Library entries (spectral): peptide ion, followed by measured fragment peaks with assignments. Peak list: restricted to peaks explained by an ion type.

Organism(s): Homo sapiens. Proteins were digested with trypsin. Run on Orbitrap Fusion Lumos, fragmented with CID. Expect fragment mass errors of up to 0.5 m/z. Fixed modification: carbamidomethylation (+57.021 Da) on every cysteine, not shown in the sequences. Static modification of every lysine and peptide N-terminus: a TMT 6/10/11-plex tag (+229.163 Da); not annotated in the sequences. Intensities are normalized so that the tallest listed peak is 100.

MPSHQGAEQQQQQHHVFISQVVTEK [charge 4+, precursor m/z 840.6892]
mz 376.3 intensity 9 (y1+)
mz 505.3 intensity 8 (y2+)
mz 606.4 intensity 32 (y3+)
mz 607.4 intensity 7 (y3+ M+1)
mz 661.5 intensity 9 (b15+++)
mz 694.6 intensity 11 (b16+++)
mz 705.5 intensity 39 (y4+)
mz 706.5 intensity 10 (y4+ M+1)
mz 743.7 intensity 24 (b17+++)
mz 781.3 intensity 34 (b18+++ or b12-H2O++)
mz 804.5 intensity 22 (y5+)
mz 805.4 intensity 7 (y5+ M+1)
mz 810.2 intensity 15 (b19+++)
mz 832.0 intensity 4 (y19+++)
mz 853.1 intensity 30 (b20+++)
mz 886.1 intensity 100 (b21+++)
mz 919.1 intensity 61 (b22+++)
mz 932.5 intensity 4 (y6+)
mz 952.8 intensity 10 (b23+++)
mz 995.8 intensity 17 (b24+++)
mz 1019.6 intensity 7 (y7+)
mz 1041.1 intensity 6 (b16++)
mz 1171.4 intensity 6 (b18++)
mz 1279.7 intensity 4 (y9+)
Estimated confidence: almost certain, 99%

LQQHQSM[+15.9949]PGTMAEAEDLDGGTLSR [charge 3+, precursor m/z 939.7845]
mz 432.9 intensity 26 (b5++)
mz 476.5 intensity 26 (b6++ or y4+)
mz 550.0 intensity 68 (b7++)
mz 590.3 intensity 81 (y6+)
mz 627.1 intensity 21 (b9++)
mz 705.3 intensity 33 (y7+)
mz 736.5 intensity 31 (b4+)
mz 743.0 intensity 36 (b11++)
mz 778.7 intensity 64 (b12++)
mz 818.5 intensity 39 (y8+)
mz 843.2 intensity 100 (b13++)
mz 860.8 intensity 90 (y17++)
mz 864.6 intensity 28 (b5+)
mz 878.9 intensity 46 (b14++)
mz 1000.8 intensity 61 (b16++)
mz 1062.5 intensity 35 (y10+)
mz 1098.5 intensity 59 (b7+)
mz 1099.6 intensity 45 (b7+ M+1)
mz 1115.0 intensity 99 (b18++)
mz 1133.5 intensity 63 (y11+)
mz 1134.5 intensity 47 (y11+ M+1)
mz 1262.6 intensity 56 (y12+)
mz 1263.6 intensity 34 (y12+ M+1)
mz 1333.6 intensity 57 (y13+)
mz 1334.7 intensity 49 (y13+ M+1)
mz 1464.6 intensity 22 (y14+)
mz 1719.7 intensity 26 (y17+)
Estimated confidence: almost certain, 99%

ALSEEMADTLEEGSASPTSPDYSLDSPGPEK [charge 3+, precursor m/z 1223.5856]
mz 659.4 intensity 8 (y4+)
mz 756.4 intensity 47 (y5+)
mz 757.3 intensity 8 (y5+ M+1)
mz 767.4 intensity 13 (y12++)
mz 810.9 intensity 12 (y13++)
mz 843.5 intensity 22 (y6+)
mz 873.5 intensity 15 (b15-H2O++)
mz 901.0 intensity 11 (y15-H2O++)
mz 910.0 intensity 71 (y15++)
mz 925.9 intensity 14 (b16++)
mz 944.6 intensity 9 (y16-H2O++)
mz 953.5 intensity 100 (y16++)
mz 958.5 intensity 13 (y7+)
mz 961.4 intensity 8 (b7+)
mz 1060.9 intensity 14 (y19++)
mz 1076.5 intensity 10 (b8+)
mz 1158.6 intensity 20 (y9+)
mz 1177.6 intensity 9 (b9+)
mz 1190.1 intensity 9 (y21++)
mz 1247.0 intensity 9 (y22++ or b22-H2O++)
mz 1290.6 intensity 13 (b10+)
mz 1419.6 intensity 19 (b11+)
mz 1457.2 intensity 35 (b26++)
mz 1533.7 intensity 26 (y12+)
mz 1534.7 intensity 10 (y12+ M+1)
mz 1548.7 intensity 16 (b12+)
mz 1605.7 intensity 9 (b13+)
mz 1620.7 intensity 9 (y13+)
mz 1692.7 intensity 8 (b14+)
mz 1745.7 intensity 11 (b15-H2O+)
mz 1763.7 intensity 54 (b15+)
mz 1764.7 intensity 20 (b15+ M+1)
mz 1818.7 intensity 18 (y15+)
mz 1850.7 intensity 60 (b16+)
mz 1851.7 intensity 17 (b16+ M+1)
mz 1905.8 intensity 10 (y16+)
Estimated confidence: almost certain, 99%